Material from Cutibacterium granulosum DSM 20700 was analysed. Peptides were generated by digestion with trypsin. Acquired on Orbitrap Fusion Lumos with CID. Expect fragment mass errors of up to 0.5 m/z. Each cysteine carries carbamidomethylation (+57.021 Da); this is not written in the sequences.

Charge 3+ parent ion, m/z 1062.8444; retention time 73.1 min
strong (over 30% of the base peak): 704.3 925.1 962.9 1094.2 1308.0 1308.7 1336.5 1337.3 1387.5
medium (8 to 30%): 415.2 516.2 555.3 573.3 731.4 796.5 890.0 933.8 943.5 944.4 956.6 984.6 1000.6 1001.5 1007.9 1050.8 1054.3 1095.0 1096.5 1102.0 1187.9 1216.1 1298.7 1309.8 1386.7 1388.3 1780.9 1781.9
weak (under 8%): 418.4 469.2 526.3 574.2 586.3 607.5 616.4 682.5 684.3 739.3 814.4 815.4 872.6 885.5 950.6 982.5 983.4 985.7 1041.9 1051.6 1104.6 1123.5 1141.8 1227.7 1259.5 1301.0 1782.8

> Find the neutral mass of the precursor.
3185.511 Da = 3 × (m/z − 1.00728).

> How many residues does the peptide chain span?
Its length is 29 residues.

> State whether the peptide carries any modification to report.
No, none.

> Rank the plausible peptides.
{"DWLTGPSGWSSFSDQEPPRLPDDVVAATR": "very high, 99%"}

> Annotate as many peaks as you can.
m/z 415.2: b3
m/z 418.4: y4
m/z 516.2: b4
m/z 555.3: b5-H2O
m/z 573.3: b5
m/z 616.4: y6
m/z 704.3: y13++
m/z 731.4: y7
m/z 739.3: b7-H2O
m/z 796.5: b8-H2O
m/z 814.4: b8
m/z 890.0: y16++
m/z 925.1: y26+++
m/z 933.8: y17++
m/z 943.5: y9
m/z 944.4: y9 isotope
m/z 962.9: y27+++
m/z 982.5: b9-H2O
m/z 1000.6: b9
m/z 1001.5: b9 isotope
m/z 1050.8: y19++
m/z 1094.2: y20++
m/z 1298.7: y24-H2O++
m/z 1308.0: y24++
m/z 1336.5: y25++
m/z 1386.7: y26++

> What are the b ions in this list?
b3, b4, b5, b8 and b9.

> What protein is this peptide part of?
Multifunctional fusion protein (purS, A0A9X5LUQ0), residues 246 to 274.